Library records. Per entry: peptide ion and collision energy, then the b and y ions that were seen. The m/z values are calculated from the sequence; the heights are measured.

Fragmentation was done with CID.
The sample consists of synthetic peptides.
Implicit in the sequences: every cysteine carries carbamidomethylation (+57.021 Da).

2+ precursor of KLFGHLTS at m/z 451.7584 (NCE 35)
207.098; 0.14 (y2)
242.186; 0.07 (b2)
320.182; 0.07 (y3)
348.713; 0.13 (b6++)
389.255; 0.17 (b3)
399.237; 1.00 (b7++)
514.262; 0.13 (y5)
583.335; 0.20 (b5)
661.330; 0.21 (y6)
696.419; 0.30 (b6)
774.414; 0.18 (y7)
797.467; 0.03 (b7)

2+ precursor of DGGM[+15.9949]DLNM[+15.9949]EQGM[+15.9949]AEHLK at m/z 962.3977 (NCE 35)
377.113; 0.04 (b4)
397.256; 0.13 (y3)
492.139; 0.07 (b5)
526.298; 0.06 (y4)
597.336; 0.16 (y5)
605.224; 0.10 (b6)
660.290; 0.02 (y11++)
716.832; 0.13 (y12++)
719.266; 0.07 (b7)
744.371; 0.06 (y6)
774.345; 0.11 (y13++)
801.392; 0.38 (y7)
832.803; 0.11 (b15++)
847.863; 0.13 (y14++)
866.302; 0.20 (b8)
876.373; 0.19 (y15++)
889.345; 0.47 (b16++)
904.884; 1.00 (y16++)
929.451; 0.43 (y8)
995.344; 0.10 (b9)
1058.494; 0.18 (y9)
1123.403; 0.13 (b10)
1205.529; 0.17 (y10)
1319.572; 0.35 (y11)
1327.460; 0.03 (b12)
1398.497; 0.03 (b13)
1432.656; 0.16 (y12)
1527.540; 0.05 (b14)
1547.683; 0.04 (y13)
1664.599; 0.05 (b15)

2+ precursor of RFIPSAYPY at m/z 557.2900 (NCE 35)
182.081; 0.01 (y1)
279.134; 0.76 (y2)
417.261; 0.11 (b3)
418.227; 0.04 (b7++)
442.197; 0.08 (y3)
466.753; 0.12 (b8++)
513.234; 0.04 (y4)
672.383; 0.09 (b6)
697.319; 0.10 (y6)
835.446; 1.00 (b7)
932.499; 0.01 (b8)

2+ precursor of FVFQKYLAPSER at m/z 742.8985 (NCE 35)
247.144; 0.06 (b2)
391.194; 0.01 (y3)
394.213; 0.04 (b3)
482.267; 0.04 (y8++)
488.246; 0.56 (y4)
522.271; 0.08 (b4)
546.296; 0.03 (y9++)
559.283; 0.53 (y5)
619.830; 0.19 (y10++)
650.366; 0.08 (b5)
669.364; 0.05 (y11++)
672.367; 0.50 (y6)
813.429; 0.16 (b6)
835.431; 1.00 (y7)
926.513; 0.19 (b7)
963.526; 0.39 (y8)
997.551; 0.24 (b8)
1091.584; 0.10 (y9)
1238.653; 0.07 (y10)
1310.678; 0.03 (b11)

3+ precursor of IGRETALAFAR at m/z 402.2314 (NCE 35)
175.119; 0.08 (y1)
197.116; 0.07 (y3++)
228.632; 0.02 (b4++)
232.634; 0.15 (y4++)
246.156; 0.16 (y2)
289.176; 0.31 (y5++)
314.674; 0.14 (b6++)
324.695; 0.04 (y6++)
327.214; 0.05 (b3)
371.216; 0.31 (b7++)
375.219; 0.04 (y7++)
393.224; 0.83 (y3)
406.735; 0.01 (b8++)
439.740; 0.03 (y8++)
456.257; 0.03 (b4)
464.262; 1.00 (y4)
480.269; 0.05 (b9++)
515.788; 0.10 (b10++)
517.791; 0.05 (y9++)
546.301; 0.13 (y10++)
557.304; 0.04 (b5)
577.346; 0.25 (y5)
628.341; 0.57 (b6)
648.383; 0.01 (y6)
741.425; 0.11 (b7)
812.462; 0.03 (b8)

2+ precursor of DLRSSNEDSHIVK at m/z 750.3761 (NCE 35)
571.247; 0.47 (b10++)
583.356; 0.20 (y5)
627.789; 0.47 (b11++)
677.323; 0.40 (b12++)
692.863; 1.00 (y12++)
802.369; 0.07 (b7)
917.396; 0.27 (b8)
1004.428; 0.13 (b9)
1254.571; 0.07 (b11)

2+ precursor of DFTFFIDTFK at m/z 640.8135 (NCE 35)
263.103; 0.09 (b2)
294.181; 0.03 (y2)
364.150; 0.23 (b3)
385.708; 0.02 (y6++)
395.229; 0.09 (y3)
459.242; 0.02 (y7++)
510.256; 0.51 (y4)
511.219; 0.18 (b4)
583.300; 0.09 (y9++)
623.340; 1.00 (y5)
658.287; 0.20 (b5)
770.408; 0.63 (y6)
771.371; 0.54 (b6)
886.398; 0.04 (b7)
917.477; 0.35 (y7)
987.446; 0.05 (b8)
1018.524; 0.21 (y8)
1134.514; 0.04 (b9)

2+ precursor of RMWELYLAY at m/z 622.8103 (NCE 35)
182.081; 0.03 (y1)
253.118; 0.08 (y2)
366.202; 0.04 (y3)
440.213; 0.03 (b6++)
474.228; 0.02 (b3)
496.755; 0.30 (b7++)
529.266; 0.05 (y4)
532.273; 1.00 (b8++)
603.271; 0.01 (b4)
716.355; 0.06 (b5)
879.418; 0.12 (b6)
992.502; 0.19 (b7)
1063.539; 0.19 (b8)

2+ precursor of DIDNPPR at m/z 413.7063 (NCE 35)
175.119; 0.02 (y1)
229.118; 0.36 (b2)
272.172; 0.03 (y2)
299.651; 0.03 (y5++)
344.145; 0.12 (b3)
356.193; 0.02 (y6++)
369.224; 0.51 (y3)
458.188; 0.27 (b4)
483.267; 0.19 (y4)
555.241; 0.02 (b5)
598.294; 1.00 (y5)
652.294; 0.01 (b6)

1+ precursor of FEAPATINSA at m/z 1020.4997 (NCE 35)
348.155; 0.04 (b3)
505.262; 0.05 (y5)
516.245; 0.04 (b5)
617.293; 0.10 (b6)
673.352; 1.00 (y7)
730.377; 0.56 (b7)
744.389; 0.47 (y8)
844.420; 0.15 (b8)
931.452; 0.25 (b9)

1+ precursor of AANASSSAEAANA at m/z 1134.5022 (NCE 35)
546.252; 0.03 (y6)
589.258; 0.03 (b7)
633.284; 0.04 (y7)
660.295; 0.07 (b8)
720.316; 0.05 (y8)
789.337; 0.26 (b9)
807.348; 0.09 (y9)
860.374; 0.56 (b10)
878.385; 0.10 (y10)
931.412; 1.00 (b11)
992.428; 0.11 (y11)
1045.454; 0.67 (b12)
1063.465; 0.04 (y12)

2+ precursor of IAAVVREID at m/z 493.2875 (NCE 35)
185.128; 0.30 (b2)
247.129; 0.04 (y2)
256.166; 0.22 (b3)
355.234; 0.30 (b4)
370.227; 0.16 (b7++)
376.171; 0.03 (y3)
401.227; 0.07 (y7++)
426.769; 0.88 (b8++)
436.745; 0.04 (y8++)
454.302; 0.13 (b5)
532.273; 0.25 (y4)
610.404; 0.07 (b6)
631.341; 0.90 (y5)
730.409; 0.31 (y6)
739.446; 0.37 (b7)
801.446; 1.00 (y7)
852.530; 0.19 (b8)
872.484; 0.10 (y8)

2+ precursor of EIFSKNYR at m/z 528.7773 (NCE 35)
175.119; 0.05 (y1)
243.134; 0.10 (b2)
334.180; 0.05 (y5++)
338.182; 0.05 (y2)
407.714; 1.00 (y6++)
452.225; 0.25 (y3)
464.256; 0.35 (y7++)
580.320; 0.15 (y4)
667.352; 0.35 (y5)
814.421; 0.45 (y6)

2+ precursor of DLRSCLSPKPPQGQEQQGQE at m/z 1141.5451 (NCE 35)
632.282; 0.02 (b5)
718.300; 0.01 (y6)
745.366; 0.05 (b6)
832.398; 0.13 (b7)
847.420; 0.01 (b15++)
903.380; 0.02 (y8)
911.449; 0.03 (b16++)
929.451; 0.02 (b8)
975.479; 0.06 (b17++)
1003.989; 0.03 (b18++)
1027.490; 0.05 (y18++)
1031.439; 0.02 (y9)
1057.546; 0.97 (b9)
1068.019; 0.15 (b19++)
1084.032; 0.58 (y19++)
1128.492; 0.03 (y10)
1225.544; 1.00 (y11)
1353.639; 0.02 (y12)
1379.710; 0.06 (b12)
1436.731; 0.02 (b13)
1450.692; 0.12 (y13)
1537.724; 0.07 (y14)
1564.790; 0.02 (b14)
1693.833; 0.03 (b15)
1821.891; 0.01 (b16)
1897.871; 0.02 (y17)